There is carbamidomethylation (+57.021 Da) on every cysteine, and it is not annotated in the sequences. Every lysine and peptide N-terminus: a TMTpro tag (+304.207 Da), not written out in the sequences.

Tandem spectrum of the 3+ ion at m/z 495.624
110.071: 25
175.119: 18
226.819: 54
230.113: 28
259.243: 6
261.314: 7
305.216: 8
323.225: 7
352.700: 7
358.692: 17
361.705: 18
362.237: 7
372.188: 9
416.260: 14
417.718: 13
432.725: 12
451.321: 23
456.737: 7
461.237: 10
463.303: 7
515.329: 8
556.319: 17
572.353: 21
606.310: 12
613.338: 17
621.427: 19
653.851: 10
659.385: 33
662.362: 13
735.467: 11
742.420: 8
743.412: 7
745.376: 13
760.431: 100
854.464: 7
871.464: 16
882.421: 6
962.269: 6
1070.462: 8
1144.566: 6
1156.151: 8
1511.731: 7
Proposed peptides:
- GHGGHNGIK (about even)
- GHGGHNGLK (about even)
Measured neutral mass: 1483.850 Da
Identified fragments (first sequence):
451.321 → y1
621.427 → y3
735.467 → y4
362.237 → b1
556.319 → b3
613.338 → b4
432.725 → b6^2
461.237 → b7^2
110.071 → imm H
305.216 → tag ion

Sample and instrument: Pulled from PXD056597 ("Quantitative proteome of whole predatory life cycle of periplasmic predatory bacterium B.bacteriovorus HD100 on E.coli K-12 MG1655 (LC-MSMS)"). Species of origin: Bdellovibrio bacteriovorus HD100. Recorded for this sample: strain: HD100 and K-12 MG1655; material: cell pellet; genotype: wild type; medium: Ca/HEPES buffer. Proteins were proteolysed with trypsin. Instrument | Orbitrap Fusion Lumos.